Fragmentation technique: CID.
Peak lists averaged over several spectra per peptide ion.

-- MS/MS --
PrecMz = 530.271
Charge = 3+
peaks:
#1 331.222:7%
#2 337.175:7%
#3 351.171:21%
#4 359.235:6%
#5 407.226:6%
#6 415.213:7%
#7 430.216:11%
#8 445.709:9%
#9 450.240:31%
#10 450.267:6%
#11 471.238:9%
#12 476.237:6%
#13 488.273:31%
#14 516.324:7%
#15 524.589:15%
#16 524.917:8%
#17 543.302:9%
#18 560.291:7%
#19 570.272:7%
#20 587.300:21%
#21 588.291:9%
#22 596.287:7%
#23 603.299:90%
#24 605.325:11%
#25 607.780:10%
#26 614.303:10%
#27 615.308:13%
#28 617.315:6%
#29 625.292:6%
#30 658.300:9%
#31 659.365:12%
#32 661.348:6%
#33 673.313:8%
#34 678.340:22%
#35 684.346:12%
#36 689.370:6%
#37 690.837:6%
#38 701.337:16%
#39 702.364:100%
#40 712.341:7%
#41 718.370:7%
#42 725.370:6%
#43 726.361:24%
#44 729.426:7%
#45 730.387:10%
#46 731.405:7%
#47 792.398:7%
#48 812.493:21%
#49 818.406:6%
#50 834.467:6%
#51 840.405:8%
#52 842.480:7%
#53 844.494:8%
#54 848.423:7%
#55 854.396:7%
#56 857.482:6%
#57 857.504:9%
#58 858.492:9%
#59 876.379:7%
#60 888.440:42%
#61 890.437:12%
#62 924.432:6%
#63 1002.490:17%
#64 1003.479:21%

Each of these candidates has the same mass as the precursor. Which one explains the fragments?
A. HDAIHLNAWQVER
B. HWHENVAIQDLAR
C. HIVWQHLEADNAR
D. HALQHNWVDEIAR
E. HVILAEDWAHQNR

It is D, HALQHNWVDEIAR. Matches among the b and y ions: 1 for A, 2 for B, 2 for C, 13 for D and 2 for E.

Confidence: very strong, 99%
Fragment assignments: 351.171 [b6++] | 359.235 [y3+] | 450.240 [b4+] | 488.273 [y4+] | 524.589 [p-NH3+++] | 524.917 [p-NH3+++ M+1] | 570.272 [y9++] | 587.300 [b5+] | 603.299 [y5+] | 625.292 [y10-H2O++] | 684.346 [y6-H2O+] | 690.837 [y11++] | 701.337 [b6+] | 702.364 [y6+] | 726.361 [y12++] | 888.440 [y7+] | 1002.490 [y8+] | 1003.479 [y8+ M+1]